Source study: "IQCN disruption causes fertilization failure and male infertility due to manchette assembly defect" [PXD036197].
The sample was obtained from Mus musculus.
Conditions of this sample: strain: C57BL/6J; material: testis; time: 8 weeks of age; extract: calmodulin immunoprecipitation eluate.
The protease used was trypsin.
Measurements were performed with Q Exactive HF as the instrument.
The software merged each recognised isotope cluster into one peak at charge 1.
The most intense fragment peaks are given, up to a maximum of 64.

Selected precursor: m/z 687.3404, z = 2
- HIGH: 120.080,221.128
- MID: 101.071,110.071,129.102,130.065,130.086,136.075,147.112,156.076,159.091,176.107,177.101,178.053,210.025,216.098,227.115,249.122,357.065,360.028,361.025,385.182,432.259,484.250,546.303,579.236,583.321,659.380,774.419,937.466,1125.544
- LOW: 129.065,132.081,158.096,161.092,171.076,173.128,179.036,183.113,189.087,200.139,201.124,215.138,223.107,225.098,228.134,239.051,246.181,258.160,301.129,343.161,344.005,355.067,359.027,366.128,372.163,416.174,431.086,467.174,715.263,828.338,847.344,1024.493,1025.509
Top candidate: TFTSYDINWVK
Match probability: 0.99
Modifications: none; Precursor mass error: -0.1 ppm; Explained intensity: 56%; Bond coverage: 9 of 10; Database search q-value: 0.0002; Neutral mass: 1372.666 Da; Cleavage: one end was not made by the enzyme
Peak assignments:
m/z 147.112: y1
m/z 246.181: y2
m/z 432.259: y3
m/z 546.303: y4
m/z 659.380: y5
m/z 774.419: y6
m/z 937.466: y7
m/z 1024.493: y8
m/z 1125.544: y9
m/z 249.122: b2
m/z 129.102: y1-H2O
m/z 130.086: y1-NH3
m/z 221.128: a2
m/z 161.092: int TS-CO
m/z 171.076: int TS-H2O
m/z 189.087: int TS
m/z 200.139: int IN-CO
m/z 228.134: int IN
m/z 301.129: int NW
m/z 343.161: int DIN
m/z 366.128: int SYD
m/z 467.174: int TSYD
m/z 120.080: imm F
m/z 136.075: imm Y
m/z 159.091: imm W